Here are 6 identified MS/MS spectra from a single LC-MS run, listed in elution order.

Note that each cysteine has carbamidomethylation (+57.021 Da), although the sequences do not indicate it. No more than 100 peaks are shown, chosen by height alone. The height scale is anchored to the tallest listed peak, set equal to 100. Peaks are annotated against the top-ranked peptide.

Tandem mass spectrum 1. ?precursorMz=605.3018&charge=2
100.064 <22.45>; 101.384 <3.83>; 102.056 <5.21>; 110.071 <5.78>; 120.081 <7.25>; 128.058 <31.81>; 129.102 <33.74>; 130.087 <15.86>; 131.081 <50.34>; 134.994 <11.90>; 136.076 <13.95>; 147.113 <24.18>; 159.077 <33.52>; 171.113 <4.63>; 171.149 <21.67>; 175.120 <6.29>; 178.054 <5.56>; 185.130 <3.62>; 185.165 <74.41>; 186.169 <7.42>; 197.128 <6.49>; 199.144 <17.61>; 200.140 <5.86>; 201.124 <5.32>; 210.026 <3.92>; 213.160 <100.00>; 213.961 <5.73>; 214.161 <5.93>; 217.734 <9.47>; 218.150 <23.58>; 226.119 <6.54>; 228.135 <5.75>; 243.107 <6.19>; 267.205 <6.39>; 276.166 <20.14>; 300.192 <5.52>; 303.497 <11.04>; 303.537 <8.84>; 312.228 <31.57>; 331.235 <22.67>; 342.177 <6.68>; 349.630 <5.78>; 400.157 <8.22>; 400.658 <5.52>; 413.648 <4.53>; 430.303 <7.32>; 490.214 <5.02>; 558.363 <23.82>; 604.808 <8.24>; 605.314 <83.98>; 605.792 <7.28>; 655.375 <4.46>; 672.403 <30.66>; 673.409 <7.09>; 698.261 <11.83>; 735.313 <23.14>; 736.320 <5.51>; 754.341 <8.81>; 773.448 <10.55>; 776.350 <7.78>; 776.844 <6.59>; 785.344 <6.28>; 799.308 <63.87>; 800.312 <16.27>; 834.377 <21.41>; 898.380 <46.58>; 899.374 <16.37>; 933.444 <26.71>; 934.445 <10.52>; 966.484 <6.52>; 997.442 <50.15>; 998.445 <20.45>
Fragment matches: 213.160 is b2+ | 185.165 is a2+ | 799.308 is y6+ | 997.442 is y8+ | 898.380 is y7+ | 312.228 is b3+ | 933.444 is y8-CH4SO+ | 735.313 is y6-CH4SO+ | 171.149 is internal VV-CO | 834.377 is y7-CH4SO+ | 998.445 is y8+ 13C | 276.166 is y2+ | 199.144 is internal VV | 800.312 is y6+ 13C | 698.261 is y5+ | 934.445 is y8-CH4SO+ 13C | 400.157 is y6++ | 186.169 is a2+ 13C | 175.120 is y1+ | 214.161 is b2+ 13C | 349.630 is y5++ | 300.192 is internal VVT | 400.658 is y6++ 13C | 736.320 is y6-CH4SO+ 13C | 201.124 is internal VT | 490.214 is y8-H2O++
Peptide candidates:
* LVVVTCM(+15.99)DTR	99%
Precursor error: -0.2 ppm
Bonds covered: 6 of 9
Residues the ladder does not order: L1-V2, C6-D8

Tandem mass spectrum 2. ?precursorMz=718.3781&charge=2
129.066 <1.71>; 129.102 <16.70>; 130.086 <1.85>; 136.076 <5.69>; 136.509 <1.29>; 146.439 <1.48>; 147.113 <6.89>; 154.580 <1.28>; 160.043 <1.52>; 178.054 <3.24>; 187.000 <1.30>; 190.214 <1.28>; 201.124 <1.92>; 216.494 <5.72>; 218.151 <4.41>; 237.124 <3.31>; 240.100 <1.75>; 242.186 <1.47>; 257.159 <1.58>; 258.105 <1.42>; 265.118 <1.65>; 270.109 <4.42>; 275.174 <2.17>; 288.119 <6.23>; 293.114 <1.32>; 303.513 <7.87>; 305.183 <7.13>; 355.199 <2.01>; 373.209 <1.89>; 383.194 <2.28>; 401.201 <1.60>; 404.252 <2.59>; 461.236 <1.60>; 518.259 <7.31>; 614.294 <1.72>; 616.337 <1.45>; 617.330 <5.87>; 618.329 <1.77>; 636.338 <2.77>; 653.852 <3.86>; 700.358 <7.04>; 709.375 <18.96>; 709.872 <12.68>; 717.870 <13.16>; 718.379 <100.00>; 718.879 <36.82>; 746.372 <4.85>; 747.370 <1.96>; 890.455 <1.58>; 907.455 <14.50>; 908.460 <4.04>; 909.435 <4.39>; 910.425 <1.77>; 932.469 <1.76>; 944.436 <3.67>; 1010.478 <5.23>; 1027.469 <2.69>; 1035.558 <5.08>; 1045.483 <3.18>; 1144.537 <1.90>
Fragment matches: 718.379 is precursor++ | 718.879 is precursor++ 13C | 709.375 is precursor-H2O++ | 129.102 is y1-H2O+ | 907.455 is y9+ | 709.872 is precursor-H2O++ 13C | 305.183 is y3+ | 147.113 is y1+ | 288.119 is b3+ | 1035.558 is y10+ | 270.109 is b3-H2O+ | 218.151 is y2+ | 908.460 is y9+ 13C | 653.852 is y13++ | 636.338 is y6+ | 404.252 is y4+ | 383.194 is b4-H2O+ | 201.124 is y2-NH3+ | 373.209 is a4+ | 130.086 is y1-NH3+ | 401.201 is b4+ | 242.186 is internal LK | 616.337 is y12-H2O++
Peptide candidates:
* EGTLKGDVMTVSAK	99%
Precursor error: +2.0 ppm
Bonds covered: 9 of 13
Residues the ladder does not order: G2-T3, G6-V8, M9-T10
Likely co-fragmented peptide: GAEQTDKDVTVTYEVGGEQK, charge 3, m/z 718.68; its peaks: 129.066 is b2+ | 275.174 is y2+ | 461.236 is y4+ | 518.259 is y5+ | 617.330 is y6+ | 746.372 is y7+ | 909.435 is y8+ | 944.436 is b9+ | 1010.478 is y9+ | 1045.483 is b10+

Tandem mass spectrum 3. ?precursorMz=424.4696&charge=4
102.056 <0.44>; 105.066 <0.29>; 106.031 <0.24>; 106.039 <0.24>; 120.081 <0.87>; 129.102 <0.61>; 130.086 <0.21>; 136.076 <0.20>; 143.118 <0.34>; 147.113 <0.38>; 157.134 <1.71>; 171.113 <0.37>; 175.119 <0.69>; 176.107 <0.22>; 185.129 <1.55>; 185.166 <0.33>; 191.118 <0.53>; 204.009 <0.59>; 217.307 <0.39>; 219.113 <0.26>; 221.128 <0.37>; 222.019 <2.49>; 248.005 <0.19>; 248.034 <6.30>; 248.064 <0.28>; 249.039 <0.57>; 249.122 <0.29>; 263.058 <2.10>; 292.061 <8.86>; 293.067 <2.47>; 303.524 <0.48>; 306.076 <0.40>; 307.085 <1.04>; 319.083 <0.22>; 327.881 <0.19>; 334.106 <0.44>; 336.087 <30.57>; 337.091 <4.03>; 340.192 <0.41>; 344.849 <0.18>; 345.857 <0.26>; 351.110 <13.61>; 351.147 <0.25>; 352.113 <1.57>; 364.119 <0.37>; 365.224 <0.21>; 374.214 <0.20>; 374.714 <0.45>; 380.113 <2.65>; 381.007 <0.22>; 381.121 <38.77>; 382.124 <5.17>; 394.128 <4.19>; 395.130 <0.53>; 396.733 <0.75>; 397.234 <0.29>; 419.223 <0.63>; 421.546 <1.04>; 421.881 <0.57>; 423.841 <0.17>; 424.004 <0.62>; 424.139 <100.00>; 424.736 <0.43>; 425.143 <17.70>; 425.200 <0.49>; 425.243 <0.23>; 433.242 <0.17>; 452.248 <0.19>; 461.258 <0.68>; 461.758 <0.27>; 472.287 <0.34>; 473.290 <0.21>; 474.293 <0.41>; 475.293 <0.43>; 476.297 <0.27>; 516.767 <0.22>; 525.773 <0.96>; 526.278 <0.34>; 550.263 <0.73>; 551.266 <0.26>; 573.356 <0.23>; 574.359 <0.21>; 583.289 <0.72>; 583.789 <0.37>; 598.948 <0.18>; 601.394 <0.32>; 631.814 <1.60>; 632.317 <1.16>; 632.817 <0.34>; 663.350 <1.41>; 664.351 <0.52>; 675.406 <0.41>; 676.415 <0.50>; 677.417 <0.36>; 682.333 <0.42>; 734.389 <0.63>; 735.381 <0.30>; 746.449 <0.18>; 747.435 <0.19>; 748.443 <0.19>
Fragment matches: 157.134 is a2+ | 631.814 is y11++ | 185.129 is b2+ | 632.317 is y11++ 13C | 421.546 is y11+++ | 525.773 is y9++ | 120.081 is immonium F | 396.733 is y7++ | 583.289 is y10++ | 175.119 is y1+ | 461.258 is y8++ | 421.881 is y11+++ 13C | 102.056 is immonium E | 682.333 is y12++ | 340.192 is y6++ | 583.789 is y10++ 13C | 632.817 is y11++ 13C2 | 526.278 is y9++ 13C | 397.234 is y7++ 13C | 461.758 is y8++ 13C | 516.767 is y9-H2O++ | 452.248 is y8-H2O++ | 433.242 is b4+
Peptide candidates:
* IAFTPDEEIGRGPHR	90%
Precursor error: -2.5 ppm
Bonds covered: 9 of 14
Residues the ladder does not order: I1-A2, G10-H14

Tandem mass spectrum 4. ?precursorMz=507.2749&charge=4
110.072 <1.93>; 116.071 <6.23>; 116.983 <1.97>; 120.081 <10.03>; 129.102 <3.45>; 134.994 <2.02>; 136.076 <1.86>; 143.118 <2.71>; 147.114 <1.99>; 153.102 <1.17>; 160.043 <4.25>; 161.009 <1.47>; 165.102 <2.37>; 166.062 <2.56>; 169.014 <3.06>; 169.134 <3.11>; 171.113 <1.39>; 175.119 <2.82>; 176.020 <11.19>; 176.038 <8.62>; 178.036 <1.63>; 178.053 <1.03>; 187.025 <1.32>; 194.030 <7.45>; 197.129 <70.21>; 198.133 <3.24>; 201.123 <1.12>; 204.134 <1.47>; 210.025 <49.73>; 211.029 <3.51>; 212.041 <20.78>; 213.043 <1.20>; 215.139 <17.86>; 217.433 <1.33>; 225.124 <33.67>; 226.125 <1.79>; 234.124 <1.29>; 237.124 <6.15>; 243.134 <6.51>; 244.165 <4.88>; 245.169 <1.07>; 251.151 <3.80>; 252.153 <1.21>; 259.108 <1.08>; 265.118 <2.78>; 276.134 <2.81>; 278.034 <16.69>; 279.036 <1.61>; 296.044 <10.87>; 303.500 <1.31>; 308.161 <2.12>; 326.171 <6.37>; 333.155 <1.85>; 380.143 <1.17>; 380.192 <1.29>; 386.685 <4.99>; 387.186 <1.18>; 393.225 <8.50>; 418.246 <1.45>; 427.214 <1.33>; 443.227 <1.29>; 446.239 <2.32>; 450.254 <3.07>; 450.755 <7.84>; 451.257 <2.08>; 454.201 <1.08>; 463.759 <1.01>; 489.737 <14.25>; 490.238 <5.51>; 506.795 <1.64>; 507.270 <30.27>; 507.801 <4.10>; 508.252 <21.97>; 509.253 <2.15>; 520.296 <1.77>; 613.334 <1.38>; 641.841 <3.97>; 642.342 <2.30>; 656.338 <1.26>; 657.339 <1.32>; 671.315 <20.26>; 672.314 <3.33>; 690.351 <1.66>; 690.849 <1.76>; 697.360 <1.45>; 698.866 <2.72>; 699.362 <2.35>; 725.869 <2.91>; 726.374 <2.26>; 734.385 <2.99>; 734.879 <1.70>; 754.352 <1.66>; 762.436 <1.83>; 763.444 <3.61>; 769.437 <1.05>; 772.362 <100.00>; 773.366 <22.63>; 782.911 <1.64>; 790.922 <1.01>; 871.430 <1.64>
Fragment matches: 507.270 is precursor++++ | 120.081 is immonium F | 641.841 is y12++ | 129.102 is y1-H2O+ | 734.385 is y14++ | 725.869 is y14-NH3++ | 276.134 is b2+ | 698.866 is y13++ | 699.362 is y13++ 13C | 446.239 is b4+ | 642.342 is y12++ 13C | 726.374 is y14-NH3++ 13C | 147.114 is y1+ | 110.072 is immonium H | 333.155 is b3+ | 520.296 is y9++ | 690.849 is y13-NH3++ 13C | 690.351 is y13-NH3++ | 204.134 is y2+ | 697.360 is y6+ | 418.246 is a4+ | 613.334 is y11++ | 259.108 is b2-NH3+ | 463.759 is y8++ | 790.922 is y15++
Peptide candidates:
* FQGIIANGGELTKHEVQGK	90%
Precursor error: +3.0 ppm
Bonds covered: 12 of 18
Residues the ladder does not order: F1-Q2, G9-E10, T12-K13, H14-Q17

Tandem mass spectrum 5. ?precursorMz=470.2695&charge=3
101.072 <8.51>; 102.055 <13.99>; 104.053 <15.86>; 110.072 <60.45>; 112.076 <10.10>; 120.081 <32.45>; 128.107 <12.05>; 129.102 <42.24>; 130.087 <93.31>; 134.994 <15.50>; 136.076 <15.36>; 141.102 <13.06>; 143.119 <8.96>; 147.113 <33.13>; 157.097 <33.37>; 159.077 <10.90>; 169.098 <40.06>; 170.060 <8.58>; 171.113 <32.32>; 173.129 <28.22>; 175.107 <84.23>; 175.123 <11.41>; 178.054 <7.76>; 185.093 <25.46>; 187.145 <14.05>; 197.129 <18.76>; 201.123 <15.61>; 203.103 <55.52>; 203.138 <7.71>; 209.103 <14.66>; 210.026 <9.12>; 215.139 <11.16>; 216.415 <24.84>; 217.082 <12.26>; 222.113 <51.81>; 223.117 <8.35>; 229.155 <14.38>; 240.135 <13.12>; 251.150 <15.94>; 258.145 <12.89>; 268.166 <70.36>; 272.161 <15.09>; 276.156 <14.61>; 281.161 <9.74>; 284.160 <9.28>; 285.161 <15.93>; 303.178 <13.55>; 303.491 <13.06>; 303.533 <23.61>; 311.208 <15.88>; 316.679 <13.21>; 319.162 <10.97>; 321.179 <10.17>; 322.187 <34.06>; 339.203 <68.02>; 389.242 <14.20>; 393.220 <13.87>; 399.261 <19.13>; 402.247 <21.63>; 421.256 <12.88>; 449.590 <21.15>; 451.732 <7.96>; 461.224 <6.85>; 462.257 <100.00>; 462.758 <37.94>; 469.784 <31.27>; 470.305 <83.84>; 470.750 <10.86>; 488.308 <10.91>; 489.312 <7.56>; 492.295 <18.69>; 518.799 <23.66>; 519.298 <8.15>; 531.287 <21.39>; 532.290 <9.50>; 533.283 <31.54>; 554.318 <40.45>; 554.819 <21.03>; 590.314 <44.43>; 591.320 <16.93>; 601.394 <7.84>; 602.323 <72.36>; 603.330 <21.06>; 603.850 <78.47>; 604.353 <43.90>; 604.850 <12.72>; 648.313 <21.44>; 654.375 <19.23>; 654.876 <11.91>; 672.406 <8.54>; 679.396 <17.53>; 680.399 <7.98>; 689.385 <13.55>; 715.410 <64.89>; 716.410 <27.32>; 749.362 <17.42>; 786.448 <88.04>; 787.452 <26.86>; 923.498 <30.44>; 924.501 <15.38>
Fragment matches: 462.257 is y8++ | 786.448 is y7+ | 175.107 is a2+ | 603.850 is y11++ | 602.323 is y5+ | 715.410 is y6+ | 110.072 is immonium H | 203.103 is b2+ | 604.353 is y11++ 13C | 554.318 is y10++ | 462.758 is y8++ 13C | 322.187 is internal ALH | 923.498 is y8+ | 716.410 is y6+ 13C | 787.452 is y7+ 13C | 185.093 is b2-H2O+ | 518.799 is y9++ | 402.247 is y3+ | 531.287 is y4+ | 603.330 is y5+ 13C | 554.819 is y10++ 13C | 654.375 is y12++ | 924.501 is y8+ 13C | 272.161 is internal TVA | 102.055 is immonium E | 303.178 is y2+ | 421.256 is internal VALH | 604.850 is y11++ 13C2 | 654.876 is y12++ 13C | 532.290 is y4+ 13C | 284.160 is b3-H2O+ | 101.072 is immonium Q | 519.298 is y9++ 13C
Peptide candidates:
* TTVALHAIAEVQR	99%
Precursor error: +2.3 ppm
Bonds covered: 11 of 12
Residues the ladder does not order: Q12-R13

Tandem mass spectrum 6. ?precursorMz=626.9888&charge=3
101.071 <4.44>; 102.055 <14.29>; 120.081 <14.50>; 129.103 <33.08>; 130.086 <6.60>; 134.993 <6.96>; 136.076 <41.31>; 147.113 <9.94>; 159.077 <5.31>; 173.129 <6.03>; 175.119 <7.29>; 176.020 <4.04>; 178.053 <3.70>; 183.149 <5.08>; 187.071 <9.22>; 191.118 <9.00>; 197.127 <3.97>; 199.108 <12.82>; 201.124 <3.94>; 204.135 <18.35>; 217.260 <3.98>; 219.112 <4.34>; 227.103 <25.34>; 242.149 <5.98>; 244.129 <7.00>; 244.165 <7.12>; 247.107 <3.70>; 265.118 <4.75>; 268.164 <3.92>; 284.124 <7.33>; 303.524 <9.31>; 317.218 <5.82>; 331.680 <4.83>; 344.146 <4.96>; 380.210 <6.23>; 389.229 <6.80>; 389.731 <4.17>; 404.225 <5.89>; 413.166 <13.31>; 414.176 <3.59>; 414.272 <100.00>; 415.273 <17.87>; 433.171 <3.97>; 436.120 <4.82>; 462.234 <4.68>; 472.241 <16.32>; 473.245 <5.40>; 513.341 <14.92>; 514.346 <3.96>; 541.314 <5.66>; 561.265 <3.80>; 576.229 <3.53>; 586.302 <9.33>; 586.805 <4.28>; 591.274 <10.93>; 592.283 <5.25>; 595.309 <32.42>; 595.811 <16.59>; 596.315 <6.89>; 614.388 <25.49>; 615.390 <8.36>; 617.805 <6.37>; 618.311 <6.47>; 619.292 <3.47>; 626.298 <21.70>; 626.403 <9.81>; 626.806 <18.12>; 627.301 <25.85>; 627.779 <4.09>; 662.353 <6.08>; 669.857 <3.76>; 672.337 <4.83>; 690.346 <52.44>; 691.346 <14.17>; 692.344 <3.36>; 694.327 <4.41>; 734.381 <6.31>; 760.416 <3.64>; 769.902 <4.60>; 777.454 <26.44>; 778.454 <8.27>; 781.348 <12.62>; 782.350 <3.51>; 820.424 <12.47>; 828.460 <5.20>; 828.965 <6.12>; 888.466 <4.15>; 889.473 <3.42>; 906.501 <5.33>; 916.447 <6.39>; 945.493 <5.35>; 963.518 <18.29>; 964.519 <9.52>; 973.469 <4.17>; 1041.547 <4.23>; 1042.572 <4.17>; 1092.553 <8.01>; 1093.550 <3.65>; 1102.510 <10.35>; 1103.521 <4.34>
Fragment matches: 414.272 is y4+ | 690.346 is b6+ | 136.076 is immonium Y | 129.103 is y1-H2O+ | 595.309 is y11++ | 777.454 is y7+ | 614.388 is y6+ | 227.103 is internal PE | 204.135 is y2+ | 963.518 is y9+ | 415.273 is y4+ 13C | 595.811 is y11++ 13C | 472.241 is internal KDEV | 513.341 is y5+ | 120.081 is immonium F | 102.055 is immonium E | 691.346 is b6+ 13C | 413.166 is internal PEGE | 199.108 is internal PE-CO | 591.274 is b5+ | 1102.510 is b10+ | 147.113 is y1+ | 964.519 is y9+ 13C | 586.302 is y11-H2O++ | 187.071 is internal EG | 191.118 is a2+ | 615.390 is y6+ 13C | 778.454 is y7+ 13C | 1092.553 is y10+ | 284.124 is internal PEG | 244.129 is internal KD | 596.315 is y11++ 13C2 | 389.229 is y7++ | 130.086 is y1-NH3+ | 916.447 is b8+ | 662.353 is a6+ | 173.129 is internal TV-CO | 317.218 is y3+ | 473.245 is internal KDEV 13C | 906.501 is y8+ | 159.077 is internal EG-CO | 592.283 is b5+ 13C | 344.146 is internal DEV | 672.337 is b6-H2O+ | 265.118 is internal YT | 462.234 is b4+ | 219.112 is b2+ | 1103.521 is b10+ 13C | 586.805 is y11-H2O++ 13C | 389.731 is y7++ 13C | 973.469 is b9+ | 197.127 is internal VP | 514.346 is y5+ 13C | 201.124 is internal TV | 268.164 is internal PLG | 247.107 is internal YT-H2O | 1093.550 is y10+ 13C | 760.416 is y7-NH3+ | 576.229 is internal PEGEY | 692.344 is b6+ 13C2
Peptide candidates:
* AFKDEVPEGEYTVPLGK	99%
Precursor error: +1.8 ppm
Bonds covered: 14 of 16
Residues the ladder does not order: A1-F2, K3-D4

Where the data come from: Taxonomy: Cohnella sp. A xanthan-degrading Cohnella sp. isolate from spoiled food thickener was grown on LB, glucose mineral medium or xanthan mineral medium. Culture supernatant secretomes (three biological replicates per medium) were compared by label-free proteomics to find xanthan-induced enzymes, leading to the xanthanase CspXan9 and its novel CBM66 xanthan-binding module. Experimental condition: strain: 56 VKM B-36720; genome: JAZDQE000000000; material: culture supernatant (secretome); extract: in-gel tryptic digest. Proteins were digested with trypsin. Tandem mass spectra were obtained on Q Exactive HF by means of HCD fragmentation.